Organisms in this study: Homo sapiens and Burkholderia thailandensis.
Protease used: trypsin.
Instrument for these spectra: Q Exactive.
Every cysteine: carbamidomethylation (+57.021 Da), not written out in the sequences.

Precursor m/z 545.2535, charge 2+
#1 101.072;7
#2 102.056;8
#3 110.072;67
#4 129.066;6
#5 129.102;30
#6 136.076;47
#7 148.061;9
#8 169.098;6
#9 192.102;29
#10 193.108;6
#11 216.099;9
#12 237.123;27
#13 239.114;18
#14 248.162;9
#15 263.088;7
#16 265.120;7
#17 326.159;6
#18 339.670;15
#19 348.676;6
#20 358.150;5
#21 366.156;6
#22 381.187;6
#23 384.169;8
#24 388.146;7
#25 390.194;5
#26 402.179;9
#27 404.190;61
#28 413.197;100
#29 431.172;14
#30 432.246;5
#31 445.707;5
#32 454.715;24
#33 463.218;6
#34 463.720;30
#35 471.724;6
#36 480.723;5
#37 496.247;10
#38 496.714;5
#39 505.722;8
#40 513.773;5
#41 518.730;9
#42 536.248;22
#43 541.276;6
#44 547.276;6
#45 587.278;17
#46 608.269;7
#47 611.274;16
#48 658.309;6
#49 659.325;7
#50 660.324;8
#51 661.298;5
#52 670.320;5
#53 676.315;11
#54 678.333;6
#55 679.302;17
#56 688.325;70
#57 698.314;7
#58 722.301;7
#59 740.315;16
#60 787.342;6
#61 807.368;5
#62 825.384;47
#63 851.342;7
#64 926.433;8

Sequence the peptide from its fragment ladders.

The precursor, m/z 545.2535 with charge state 2+, has neutral mass 1088.492 Da.

y ladder (C-terminus first), start = water + proton (19.018):
y1 148.061: +129.043 = E
y2 263.088: +115.027 = D
y4 431.172: +168.084 = a gap that fits A + P (order open)
y5 587.278: +156.106 = R
y6 688.325: +101.047 = T
y7 825.384: +137.059 = H
y8 926.433: +101.049 = T
Beyond the last y ion, up to the whole peptide (MH+): 163.07 = Y

With a proton (1.007) as the starting point, the b ladder from the N-terminus reads:
b2 265.120: +264.113 = a gap that fits T + Y (order open)
b3 402.179: +137.059 = H
b5 659.325: +257.146 = a gap that fits E + K, or R + T (order open)

Combined: YTHTR[168.084 Da]DE. These steps give only the mass of each gap.

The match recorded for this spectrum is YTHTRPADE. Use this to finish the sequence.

The gap of 168.084 is PA, calculated 168.090.
Peptide mass: 1088.489 Da (calculated).

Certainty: 99%
Annotation: imm(E) = 102.06, imm(H) = 110.07, imm(Y) = 136.08, y1 = 148.06, int. PA = 169.10, a2 = 237.12, int. TH = 239.11, y2 = 263.09, b2 = 265.12, b3-H2O = 384.17, b3 = 402.18, y7-H2O 2+ = 404.19, y7 2+ = 413.20, y4 = 431.17, y8-H2O 2+ = 454.72, b8-NH3 2+ = 463.22, y8 2+ = 463.72, b8 2+ = 471.72, precursor-H2O 2+ = 536.25, y5 = 587.28, b5 = 659.33, y6-H2O = 670.32, y6 = 688.33, y7-H2O = 807.37, y7 = 825.38, y8 = 926.43